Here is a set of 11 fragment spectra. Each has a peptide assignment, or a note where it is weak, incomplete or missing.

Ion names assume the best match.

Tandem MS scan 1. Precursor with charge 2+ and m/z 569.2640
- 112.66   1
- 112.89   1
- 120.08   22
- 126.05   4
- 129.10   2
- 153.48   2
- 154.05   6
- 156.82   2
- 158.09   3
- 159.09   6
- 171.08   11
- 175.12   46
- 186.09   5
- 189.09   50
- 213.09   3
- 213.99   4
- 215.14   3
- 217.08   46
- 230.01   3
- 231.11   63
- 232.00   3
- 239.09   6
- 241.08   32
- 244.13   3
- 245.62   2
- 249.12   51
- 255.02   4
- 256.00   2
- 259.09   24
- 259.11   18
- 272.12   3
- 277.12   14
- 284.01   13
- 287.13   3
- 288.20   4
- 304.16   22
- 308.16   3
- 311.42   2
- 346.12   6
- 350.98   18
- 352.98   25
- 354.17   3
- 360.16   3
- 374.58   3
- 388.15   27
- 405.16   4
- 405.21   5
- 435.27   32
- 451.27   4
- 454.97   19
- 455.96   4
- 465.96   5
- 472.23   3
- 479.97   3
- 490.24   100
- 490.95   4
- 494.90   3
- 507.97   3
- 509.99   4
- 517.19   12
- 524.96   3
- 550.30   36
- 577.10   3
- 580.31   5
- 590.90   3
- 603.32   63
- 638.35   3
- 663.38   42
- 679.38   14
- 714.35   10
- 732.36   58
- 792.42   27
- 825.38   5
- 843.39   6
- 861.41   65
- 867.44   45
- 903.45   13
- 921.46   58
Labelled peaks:
175.12	y1
304.16	y2
490.24	y3
603.32	y4
732.36	y5
861.41	y6
277.12	b2
158.09	y1-NH3
287.13	y2-NH3
472.23	y3-H2O
714.35	y5-H2O
843.39	y6-H2O
259.11	b2-H2O
388.15	b3-H2O
517.19	b4-H2O
249.12	a2
241.08	EE-H2O internal
259.09	EE internal
120.08	Imm-F
159.09	Imm-W
Best hit: Q[Deamidated]FEEIWER
How sure: 0.99
Bond coverage: 6 of 7

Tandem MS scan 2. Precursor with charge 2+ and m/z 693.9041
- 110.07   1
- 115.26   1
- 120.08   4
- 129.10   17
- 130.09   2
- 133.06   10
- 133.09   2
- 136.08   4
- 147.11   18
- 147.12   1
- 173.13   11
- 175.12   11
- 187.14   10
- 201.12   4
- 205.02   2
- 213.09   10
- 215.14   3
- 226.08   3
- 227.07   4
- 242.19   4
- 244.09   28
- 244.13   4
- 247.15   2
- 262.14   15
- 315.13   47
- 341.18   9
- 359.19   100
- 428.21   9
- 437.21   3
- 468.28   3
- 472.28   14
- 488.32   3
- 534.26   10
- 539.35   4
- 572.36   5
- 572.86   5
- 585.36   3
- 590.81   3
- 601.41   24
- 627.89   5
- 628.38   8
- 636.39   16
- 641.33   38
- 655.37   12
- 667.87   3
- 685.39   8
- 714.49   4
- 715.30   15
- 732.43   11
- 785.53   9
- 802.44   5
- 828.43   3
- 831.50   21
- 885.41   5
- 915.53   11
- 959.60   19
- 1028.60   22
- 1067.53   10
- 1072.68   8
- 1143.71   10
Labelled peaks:
147.11	y1
732.43	y6
831.50	y7
959.60	y8
1072.68	y9
129.10	y1-H2O
130.09	y1-NH3
636.39	b5-H2O
Best hit: [Carbamyl]-NRIKVMELLVK at M+1
How sure: 0.55
Next best: [Carbamyl]-N[Deamidated]RIKVMELLVK, 0.35

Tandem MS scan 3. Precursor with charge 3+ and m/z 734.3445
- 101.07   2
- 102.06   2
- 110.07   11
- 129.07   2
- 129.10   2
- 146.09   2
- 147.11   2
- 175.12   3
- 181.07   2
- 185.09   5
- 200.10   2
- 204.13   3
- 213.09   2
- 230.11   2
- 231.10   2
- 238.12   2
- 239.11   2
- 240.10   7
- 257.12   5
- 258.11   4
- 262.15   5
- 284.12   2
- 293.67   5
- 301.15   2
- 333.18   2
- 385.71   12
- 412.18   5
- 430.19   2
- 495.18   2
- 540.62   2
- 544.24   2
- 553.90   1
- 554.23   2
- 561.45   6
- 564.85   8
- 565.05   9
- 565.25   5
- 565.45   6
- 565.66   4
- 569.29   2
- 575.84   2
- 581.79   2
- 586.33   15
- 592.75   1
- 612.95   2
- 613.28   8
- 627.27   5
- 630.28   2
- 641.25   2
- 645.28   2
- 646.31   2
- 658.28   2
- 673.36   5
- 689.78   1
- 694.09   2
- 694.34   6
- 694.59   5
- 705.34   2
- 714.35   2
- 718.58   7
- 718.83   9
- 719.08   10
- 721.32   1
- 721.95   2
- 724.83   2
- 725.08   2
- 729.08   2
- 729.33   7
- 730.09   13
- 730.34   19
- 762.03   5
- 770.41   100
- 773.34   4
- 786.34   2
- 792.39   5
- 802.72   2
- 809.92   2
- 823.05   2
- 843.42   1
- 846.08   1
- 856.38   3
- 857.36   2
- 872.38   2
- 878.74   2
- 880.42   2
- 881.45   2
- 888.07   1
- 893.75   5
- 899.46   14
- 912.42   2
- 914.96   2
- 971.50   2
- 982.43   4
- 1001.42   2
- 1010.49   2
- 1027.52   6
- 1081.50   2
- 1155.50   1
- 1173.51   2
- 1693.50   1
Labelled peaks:
175.12	y1
262.15	y2
586.33	y5
293.67	y5²⁺
673.36	y6
770.41	y7
385.71	y7²⁺
899.46	y8
1027.52	y9
714.35	y13²⁺
231.10	b2
430.19	b4
544.24	b5
645.28	b6
773.34	b7
1173.51	b11
881.45	y8-H2O
1010.49	y9-NH3
569.29	y10-H2O²⁺
705.34	y13-H2O²⁺
213.09	b2-H2O
284.12	b3-H2O
412.18	b4-H2O
627.27	b6-H2O
856.38	b8-H2O
857.36	b8-NH3
1155.50	b11-H2O
102.06	a1
185.09	PS internal
200.10	AQ internal
230.11	TQ internal
240.10	QE-H2O internal
257.12	QQ internal
258.11	QE internal
301.15	TAQ internal
101.07	Imm-Q
Best hit: ETAQNTQTGNQQEPSPNLSR at M+1
How sure: 0.85
Next best: anything else, 0.15
Bond coverage: 12 of 19

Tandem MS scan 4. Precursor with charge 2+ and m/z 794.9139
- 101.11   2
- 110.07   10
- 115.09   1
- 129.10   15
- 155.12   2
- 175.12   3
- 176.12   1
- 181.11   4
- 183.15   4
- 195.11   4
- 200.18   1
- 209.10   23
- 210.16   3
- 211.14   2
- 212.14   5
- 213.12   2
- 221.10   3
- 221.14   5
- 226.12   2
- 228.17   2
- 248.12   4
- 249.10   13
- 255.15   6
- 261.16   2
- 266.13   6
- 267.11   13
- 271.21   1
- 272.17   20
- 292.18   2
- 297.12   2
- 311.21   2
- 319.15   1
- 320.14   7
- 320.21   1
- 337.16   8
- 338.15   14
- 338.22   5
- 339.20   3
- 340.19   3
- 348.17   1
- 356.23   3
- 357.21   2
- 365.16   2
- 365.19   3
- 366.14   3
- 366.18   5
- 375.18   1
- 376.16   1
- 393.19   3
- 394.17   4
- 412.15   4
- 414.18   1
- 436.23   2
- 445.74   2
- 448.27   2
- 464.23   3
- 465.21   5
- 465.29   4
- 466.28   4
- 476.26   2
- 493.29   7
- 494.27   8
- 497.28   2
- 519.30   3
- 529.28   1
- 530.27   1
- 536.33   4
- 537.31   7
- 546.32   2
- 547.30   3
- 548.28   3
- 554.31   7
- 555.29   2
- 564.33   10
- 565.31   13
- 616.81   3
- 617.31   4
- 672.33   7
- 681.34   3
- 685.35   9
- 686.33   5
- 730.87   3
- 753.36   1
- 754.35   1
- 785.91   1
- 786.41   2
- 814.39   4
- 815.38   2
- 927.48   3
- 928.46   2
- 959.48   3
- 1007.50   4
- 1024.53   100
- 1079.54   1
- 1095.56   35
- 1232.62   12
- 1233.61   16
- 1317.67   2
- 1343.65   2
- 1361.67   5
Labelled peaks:
175.12	y1
272.17	y2
497.28	y4
554.31	y5
685.35	y6
814.39	y7
927.48	y8
1024.53	y9
1095.56	y10
548.28	y10²⁺
1232.62	y11
616.81	y11²⁺
1361.67	y12
681.34	y12²⁺
730.87	y13²⁺
228.17	b2
357.21	b3
494.27	b4
565.31	b5
1317.67	b12
255.15	y2-NH3
1007.50	y9-NH3
1343.65	y12-H2O
672.33	y12-H2O²⁺
210.16	b2-H2O
211.14	b2-NH3
339.20	b3-H2O
340.19	b3-NH3
476.26	b4-H2O
547.30	b5-H2O
101.11	a1
200.18	a2
466.28	a4
537.31	a5
785.91	prec-H2O²⁺
786.41	prec-NH3²⁺
181.11	HA-CO internal
209.10	HA internal
226.12	PQ internal
267.11	Q[Deamidated]H internal
338.15	Q[Deamidated]HA internal
366.18	VQ[Deamidated]H internal
414.18	MGPQ internal
110.07	Imm-H
Best hit: KVQ[Deamidated]HAPLEMGPQPR
How sure: 0.99
Bond coverage: 12 of 13

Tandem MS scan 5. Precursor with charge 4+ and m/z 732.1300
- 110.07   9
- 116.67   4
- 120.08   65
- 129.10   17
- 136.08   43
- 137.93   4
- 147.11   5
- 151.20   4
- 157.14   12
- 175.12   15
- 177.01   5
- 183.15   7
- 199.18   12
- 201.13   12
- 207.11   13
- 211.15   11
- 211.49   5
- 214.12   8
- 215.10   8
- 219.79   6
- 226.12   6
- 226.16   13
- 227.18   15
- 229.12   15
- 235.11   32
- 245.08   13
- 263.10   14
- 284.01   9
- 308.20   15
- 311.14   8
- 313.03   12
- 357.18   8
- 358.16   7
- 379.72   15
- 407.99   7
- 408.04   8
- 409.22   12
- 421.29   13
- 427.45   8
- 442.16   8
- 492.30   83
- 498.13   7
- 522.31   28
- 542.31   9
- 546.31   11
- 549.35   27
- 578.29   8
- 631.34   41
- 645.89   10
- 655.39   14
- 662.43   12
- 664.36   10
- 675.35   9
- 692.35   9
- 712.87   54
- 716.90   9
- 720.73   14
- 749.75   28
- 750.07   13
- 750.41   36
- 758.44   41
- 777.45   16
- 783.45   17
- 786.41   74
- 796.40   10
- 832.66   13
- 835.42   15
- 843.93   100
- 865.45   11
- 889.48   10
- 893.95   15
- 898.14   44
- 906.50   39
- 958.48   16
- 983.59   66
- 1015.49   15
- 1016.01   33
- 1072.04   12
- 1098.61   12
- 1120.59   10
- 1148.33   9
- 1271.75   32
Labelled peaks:
175.12	y1
409.22	y3
522.31	y4
758.44	y6
379.72	y6²⁺
983.59	y8
492.30	y8²⁺
1098.61	y9
631.34	y10²⁺
712.87	y11²⁺
786.41	y12²⁺
843.93	y13²⁺
1015.49	y16²⁺
1072.04	y17²⁺
865.45	y21³⁺
235.11	b2
542.31	b5
655.39	b6
783.45	b7
835.42	y13-NH3²⁺
207.11	a2
183.15	PI-CO internal
199.18	IL-CO internal
201.13	LD-CO internal
211.15	PI internal
215.10	VD internal
226.16	PK internal
227.18	IL internal
229.12	LD internal
245.08	DE internal
263.10	DF internal
308.20	PPI internal
357.18	QLD internal
358.16	LDE internal
421.29	PPIL internal
442.16	YYD internal
662.43	PPILQL internal
110.07	Imm-H
120.08	Imm-F
136.08	Imm-Y
Best hit: FSPPILQLDEVDFYYDPKHVIFSR
How sure: 0.99
Bond coverage: 16 of 23

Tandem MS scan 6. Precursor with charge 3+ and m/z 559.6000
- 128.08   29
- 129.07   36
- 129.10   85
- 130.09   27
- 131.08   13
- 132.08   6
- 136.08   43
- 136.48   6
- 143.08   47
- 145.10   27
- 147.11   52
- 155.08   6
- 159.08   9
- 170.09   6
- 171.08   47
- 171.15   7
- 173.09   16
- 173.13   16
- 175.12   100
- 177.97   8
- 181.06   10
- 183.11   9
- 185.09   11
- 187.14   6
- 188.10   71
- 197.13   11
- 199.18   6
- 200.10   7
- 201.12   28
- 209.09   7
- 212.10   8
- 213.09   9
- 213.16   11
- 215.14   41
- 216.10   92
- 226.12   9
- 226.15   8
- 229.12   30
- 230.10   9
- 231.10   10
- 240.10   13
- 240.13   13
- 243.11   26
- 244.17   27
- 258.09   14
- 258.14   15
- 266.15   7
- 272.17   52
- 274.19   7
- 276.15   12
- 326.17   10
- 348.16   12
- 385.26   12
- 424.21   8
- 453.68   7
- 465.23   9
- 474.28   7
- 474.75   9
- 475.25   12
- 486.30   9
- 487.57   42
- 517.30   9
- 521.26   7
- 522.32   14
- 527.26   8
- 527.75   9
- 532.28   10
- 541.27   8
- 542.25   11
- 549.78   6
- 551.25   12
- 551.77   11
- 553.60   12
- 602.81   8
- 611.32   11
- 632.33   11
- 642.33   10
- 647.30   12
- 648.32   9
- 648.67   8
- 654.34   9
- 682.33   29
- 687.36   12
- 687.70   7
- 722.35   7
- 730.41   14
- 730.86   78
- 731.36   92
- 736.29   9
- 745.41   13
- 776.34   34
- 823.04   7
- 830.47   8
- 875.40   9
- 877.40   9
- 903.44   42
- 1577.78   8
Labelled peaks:
147.11	y1
276.15	y2
517.30	y4
632.33	y5
745.41	y6
602.81	y10²⁺
731.36	y12²⁺
216.10	b2
129.10	y1-H2O
130.09	y1-NH3
258.14	y2-H2O
722.35	y12-H2O²⁺
188.10	a2
553.60	prec-H2O³⁺
Best hit: NTPC[Carbamidomethyl]SEN[Deamidated]KLDIQEK
How sure: 0.55
Next best: NTPC[Carbamidomethyl]SENKLDIQEK at M+1, 0.30; N[Deamidated]TPC[Carbamidomethyl]SENKLDIQEK, 0.15

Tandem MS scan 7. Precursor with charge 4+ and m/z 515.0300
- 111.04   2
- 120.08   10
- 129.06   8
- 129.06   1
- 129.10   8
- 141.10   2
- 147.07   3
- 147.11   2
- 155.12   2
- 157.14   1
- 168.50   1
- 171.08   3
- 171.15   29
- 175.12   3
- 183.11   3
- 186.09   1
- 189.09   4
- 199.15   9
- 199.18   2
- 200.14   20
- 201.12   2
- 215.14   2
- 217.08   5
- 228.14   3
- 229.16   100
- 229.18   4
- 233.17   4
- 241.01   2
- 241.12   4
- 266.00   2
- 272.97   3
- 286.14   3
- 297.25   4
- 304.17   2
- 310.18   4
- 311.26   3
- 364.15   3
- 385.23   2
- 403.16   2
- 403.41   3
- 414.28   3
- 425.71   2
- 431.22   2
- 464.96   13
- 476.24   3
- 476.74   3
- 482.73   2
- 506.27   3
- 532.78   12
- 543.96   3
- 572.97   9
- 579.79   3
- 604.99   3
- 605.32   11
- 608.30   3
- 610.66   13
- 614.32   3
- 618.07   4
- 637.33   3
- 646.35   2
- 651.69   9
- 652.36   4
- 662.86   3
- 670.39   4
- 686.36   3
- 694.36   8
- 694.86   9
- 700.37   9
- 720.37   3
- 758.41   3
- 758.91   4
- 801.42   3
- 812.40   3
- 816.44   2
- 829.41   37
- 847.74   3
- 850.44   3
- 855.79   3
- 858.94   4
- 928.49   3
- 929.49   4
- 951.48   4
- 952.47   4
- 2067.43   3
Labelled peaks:
175.12	y1
304.17	y2
637.33	y5
694.36	y11²⁺
758.41	y12²⁺
543.96	y13³⁺
858.94	y14²⁺
572.97	y14³⁺
610.66	y15³⁺
228.14	b2
670.39	b6
850.44	y14-NH3²⁺
200.14	a2
120.08	Imm-F
694.86	y11²⁺+i
758.91	y12²⁺+i
Best hit: NILSNKTLREHNSFVER
How sure: 0.99
Bond coverage: 8 of 16

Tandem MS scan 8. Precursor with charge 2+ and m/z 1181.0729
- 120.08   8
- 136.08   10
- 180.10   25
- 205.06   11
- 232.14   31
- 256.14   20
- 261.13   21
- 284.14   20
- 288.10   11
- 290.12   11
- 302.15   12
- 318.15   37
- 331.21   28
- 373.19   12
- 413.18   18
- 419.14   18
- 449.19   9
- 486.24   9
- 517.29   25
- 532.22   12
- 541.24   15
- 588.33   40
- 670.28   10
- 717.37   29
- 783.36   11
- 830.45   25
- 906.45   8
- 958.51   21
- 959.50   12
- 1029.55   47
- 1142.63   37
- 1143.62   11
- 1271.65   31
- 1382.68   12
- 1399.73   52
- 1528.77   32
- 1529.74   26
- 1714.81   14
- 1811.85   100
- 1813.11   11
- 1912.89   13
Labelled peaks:
232.14	y2
331.21	y3
517.29	y4
588.33	y5
717.37	y6
830.45	y7
958.51	y8
1029.55	y9
1142.63	y10
1399.73	y12
1528.77	y13
261.13	b2
318.15	b3
449.19	b4
486.24	b5-CH4SO
532.22	b5-H2O
205.06	M[Oxidation]G internal
256.14	PW-CO internal
284.14	PW internal
290.12	GMT internal
413.18	PWE internal
541.24	PWEQ internal
670.28	PWEQE internal
Best hit: LM[Oxidation]GMTPWEQELAQLEAWVGR
How sure: 0.95
Bond coverage: 14 of 19

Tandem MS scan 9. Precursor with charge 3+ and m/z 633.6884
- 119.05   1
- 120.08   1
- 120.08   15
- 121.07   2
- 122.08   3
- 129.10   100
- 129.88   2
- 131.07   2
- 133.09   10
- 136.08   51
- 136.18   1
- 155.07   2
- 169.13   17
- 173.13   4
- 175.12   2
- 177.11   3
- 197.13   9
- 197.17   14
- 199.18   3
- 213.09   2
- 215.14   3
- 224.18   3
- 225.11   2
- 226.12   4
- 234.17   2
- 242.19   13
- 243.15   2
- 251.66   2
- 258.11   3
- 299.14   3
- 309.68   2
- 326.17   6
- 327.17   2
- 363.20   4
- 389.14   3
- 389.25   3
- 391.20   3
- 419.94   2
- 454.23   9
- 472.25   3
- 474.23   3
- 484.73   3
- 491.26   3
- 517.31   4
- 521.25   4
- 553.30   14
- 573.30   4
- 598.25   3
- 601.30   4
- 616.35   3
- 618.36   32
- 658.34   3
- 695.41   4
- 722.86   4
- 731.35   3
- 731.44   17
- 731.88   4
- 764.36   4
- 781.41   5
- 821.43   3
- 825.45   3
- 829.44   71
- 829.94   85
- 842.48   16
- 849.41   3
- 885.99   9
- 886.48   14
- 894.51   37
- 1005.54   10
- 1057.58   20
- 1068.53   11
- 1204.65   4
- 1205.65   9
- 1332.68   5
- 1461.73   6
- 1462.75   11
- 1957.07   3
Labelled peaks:
389.25	y3
517.31	y4
618.36	y5
309.68	y5²⁺
731.44	y6
894.51	y7
1057.58	y8
1204.65	y9
1332.68	y10
1461.73	y11
829.44	y13²⁺
553.30	y13³⁺
885.99	y14²⁺
242.19	b2
695.41	b6
842.48	b7
1005.54	b8
129.10	y1-H2O
658.34	y10-NH3²⁺
722.86	y11-NH3²⁺
224.18	b2-H2O
825.45	b7-NH3
169.13	PV-CO internal
197.13	PV internal
215.14	LT internal
258.11	EQ internal
326.17	PVE internal
454.23	PVEQ internal
472.25	TQNK internal
601.30	PVEQF internal
120.08	Imm-F
136.08	Imm-Y
829.94	y13²⁺+i
Best hit: KLPVEQFYYLTQNKK
How sure: 0.99
Bond coverage: 11 of 14

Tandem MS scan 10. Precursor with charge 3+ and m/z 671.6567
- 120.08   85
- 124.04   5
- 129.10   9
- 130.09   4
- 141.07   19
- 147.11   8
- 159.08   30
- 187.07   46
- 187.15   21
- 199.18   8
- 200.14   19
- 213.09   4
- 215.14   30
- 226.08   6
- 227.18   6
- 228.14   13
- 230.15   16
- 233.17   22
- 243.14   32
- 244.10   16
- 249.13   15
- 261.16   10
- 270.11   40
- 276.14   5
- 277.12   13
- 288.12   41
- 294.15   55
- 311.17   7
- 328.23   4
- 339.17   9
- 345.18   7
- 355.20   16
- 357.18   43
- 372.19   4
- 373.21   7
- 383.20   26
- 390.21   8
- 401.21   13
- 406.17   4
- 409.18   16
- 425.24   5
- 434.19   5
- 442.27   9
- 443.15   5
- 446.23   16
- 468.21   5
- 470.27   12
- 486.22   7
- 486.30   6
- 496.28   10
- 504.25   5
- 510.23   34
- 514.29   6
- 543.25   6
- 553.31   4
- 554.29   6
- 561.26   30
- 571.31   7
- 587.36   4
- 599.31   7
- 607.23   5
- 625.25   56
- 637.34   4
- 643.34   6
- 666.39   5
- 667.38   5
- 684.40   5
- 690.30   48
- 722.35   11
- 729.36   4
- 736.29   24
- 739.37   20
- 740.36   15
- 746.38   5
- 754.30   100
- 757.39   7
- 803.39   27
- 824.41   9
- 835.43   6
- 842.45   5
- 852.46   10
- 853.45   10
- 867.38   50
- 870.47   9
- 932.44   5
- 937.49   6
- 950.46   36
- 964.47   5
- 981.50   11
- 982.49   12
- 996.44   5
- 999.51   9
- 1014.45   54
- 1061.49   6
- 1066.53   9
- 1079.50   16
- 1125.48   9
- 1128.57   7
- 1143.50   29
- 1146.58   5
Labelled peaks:
147.11	y1
294.15	y2
409.18	y3
510.23	y4
625.25	y5
754.30	y6
867.38	y7
434.19	y7²⁺
1014.45	y8
1143.50	y9
187.07	b2
288.12	b3
401.21	b4
514.29	b5
643.34	b6
757.39	b7
870.47	b8
999.51	b9
1146.58	b10
129.10	y1-H2O
130.09	y1-NH3
230.15	y2-CH4SO
276.14	y2-H2O
277.12	y2-NH3
345.18	y3-CH4SO
446.23	y4-CH4SO
561.26	y5-CH4SO
690.30	y6-CH4SO
736.29	y6-H2O
803.39	y7-CH4SO
950.46	y8-CH4SO
996.44	y8-H2O
1079.50	y9-CH4SO
1125.48	y9-H2O
270.11	b3-H2O
383.20	b4-H2O
496.28	b5-H2O
739.37	b7-H2O
852.46	b8-H2O
853.45	b8-NH3
981.50	b9-H2O
1128.57	b10-H2O
159.08	a2
373.21	a4
486.30	a5
187.15	TI-CO internal
199.18	IL-CO internal
200.14	NI-CO internal
215.14	TI internal
226.08	EN-H2O internal
227.18	IL internal
228.14	NI internal
233.17	FL-CO internal
243.14	LE internal
244.10	EN internal
261.16	FL internal
328.23	TIL internal
339.17	LEN-H2O internal
357.18	LEN internal
372.19	IEF-H2O internal
390.21	IEF internal
470.27	ILEN internal
486.22	ENIE internal
504.25	NIEF internal
120.08	Imm-F
982.49	b9-H2O+i
Best hit: GETILENIEFLEDTDM[Oxidation]K
How sure: 0.99
Bond coverage: 15 of 16

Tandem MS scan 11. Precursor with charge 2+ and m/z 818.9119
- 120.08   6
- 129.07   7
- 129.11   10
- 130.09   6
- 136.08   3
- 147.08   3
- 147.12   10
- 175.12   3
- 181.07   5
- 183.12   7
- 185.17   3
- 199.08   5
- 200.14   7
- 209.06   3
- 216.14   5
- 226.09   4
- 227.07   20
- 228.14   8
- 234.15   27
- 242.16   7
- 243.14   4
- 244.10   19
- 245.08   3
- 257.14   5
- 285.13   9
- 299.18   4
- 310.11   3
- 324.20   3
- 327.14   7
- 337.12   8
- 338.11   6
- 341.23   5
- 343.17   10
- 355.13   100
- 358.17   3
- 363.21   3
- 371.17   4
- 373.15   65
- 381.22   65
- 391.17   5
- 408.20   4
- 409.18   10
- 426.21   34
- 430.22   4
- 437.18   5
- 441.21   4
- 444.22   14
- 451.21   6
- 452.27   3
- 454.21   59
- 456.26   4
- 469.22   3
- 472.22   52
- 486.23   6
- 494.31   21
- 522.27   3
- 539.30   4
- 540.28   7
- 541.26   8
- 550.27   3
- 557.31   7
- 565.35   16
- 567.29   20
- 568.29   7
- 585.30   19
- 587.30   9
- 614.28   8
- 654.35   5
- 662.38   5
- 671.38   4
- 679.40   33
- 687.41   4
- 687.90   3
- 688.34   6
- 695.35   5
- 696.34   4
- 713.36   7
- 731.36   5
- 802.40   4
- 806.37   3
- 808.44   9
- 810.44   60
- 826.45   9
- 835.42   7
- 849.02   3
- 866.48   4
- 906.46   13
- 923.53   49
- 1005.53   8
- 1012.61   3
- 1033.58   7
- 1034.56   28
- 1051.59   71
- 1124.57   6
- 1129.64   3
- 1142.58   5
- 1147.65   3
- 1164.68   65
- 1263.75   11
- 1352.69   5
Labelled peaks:
245.08	b2
Best hit: EDQVIQ[Deamidated]LMNAIFSK
How sure: 0.15
Next best: EDQ[Deamidated]VIQLMNAIFSK, 0.15; EDQVIQLMN[Deamidated]AIFSK, 0.10; anything else, 0.60

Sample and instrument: Sample organism: Homo sapiens. Enzymatic digestion was performed using trypsin. Frag. method: HCD.